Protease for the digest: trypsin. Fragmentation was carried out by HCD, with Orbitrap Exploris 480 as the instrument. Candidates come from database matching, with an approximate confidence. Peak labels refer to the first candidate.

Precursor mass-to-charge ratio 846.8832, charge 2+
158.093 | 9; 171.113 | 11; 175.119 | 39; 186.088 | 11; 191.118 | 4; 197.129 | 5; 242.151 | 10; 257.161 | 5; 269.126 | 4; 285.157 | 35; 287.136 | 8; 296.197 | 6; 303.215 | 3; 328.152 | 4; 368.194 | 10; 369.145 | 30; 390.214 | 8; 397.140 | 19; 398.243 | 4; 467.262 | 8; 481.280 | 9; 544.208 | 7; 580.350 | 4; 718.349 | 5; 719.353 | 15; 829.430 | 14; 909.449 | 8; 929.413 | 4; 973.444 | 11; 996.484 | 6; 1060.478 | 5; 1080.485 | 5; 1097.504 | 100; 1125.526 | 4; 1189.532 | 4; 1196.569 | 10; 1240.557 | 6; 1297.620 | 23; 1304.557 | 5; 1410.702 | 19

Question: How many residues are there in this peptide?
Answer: 14 residues long.

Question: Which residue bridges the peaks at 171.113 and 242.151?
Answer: Taking the difference yields 71.038, in agreement with alanine (A), residue mass 71.037.

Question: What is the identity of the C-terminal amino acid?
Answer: R = arginine.

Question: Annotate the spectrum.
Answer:
175.12: y1 +R
973.44: y7
1060.48: y8 +S
1189.53: y9 +E
1304.56: y10 +D
171.11: b2 +GL
242.15: b3 +A
158.09: y1-NH3
909.45: y7-CH4SO
996.48: y8-CH4SO
1125.53: y9-CH4SO
1240.56: y10-CH4SO

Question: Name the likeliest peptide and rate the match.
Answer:
1) GLAFDESPDYM[Oxidation]YLR (firm)